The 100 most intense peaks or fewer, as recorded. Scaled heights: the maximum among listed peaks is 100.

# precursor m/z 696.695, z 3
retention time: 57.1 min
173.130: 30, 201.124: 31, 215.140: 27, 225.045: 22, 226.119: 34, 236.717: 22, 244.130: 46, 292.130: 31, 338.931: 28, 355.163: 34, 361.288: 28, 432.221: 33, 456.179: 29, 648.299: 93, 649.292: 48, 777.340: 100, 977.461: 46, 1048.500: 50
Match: QKDQLNSLLASLESEGAER (confidence 0.90)
Modifications: none
Calculated monoisotopic mass: 2087.0495 Da
Share of listed intensity explained: 63%
Bonds covered: 5 of 18
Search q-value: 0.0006
Source protein: Cortexillin-1 (ctxA, Q54HG2)
Residues: 268-286
Organism: Dictyostelium discoideum
Measured neutral mass: 2087.063 Da
Order taken from the database: Q1-L9, S11-L12, S14-E15, G16-R19
Peak identities:
777.340,y7
648.299,y6
1048.500,y10
977.461,y9
244.130,int. KD
355.163,b3-NH3
432.221,y4
201.124,int. SL
173.130,int. SL-CO

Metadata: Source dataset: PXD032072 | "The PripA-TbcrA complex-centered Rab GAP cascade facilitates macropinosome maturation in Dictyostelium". Sample from Dictyostelium discoideum. Anti-GFP immunoprecipitation from cell lysates, SDS-PAGE, lane cut into three slices, in-gel trypsin digestion; Easy-nLC1000 C18 120 min gradient, Q Exactive top-15 DDA HCD. The digesting enzyme was trypsin. Recorded with HCD fragmentation (instrument: Q Exactive).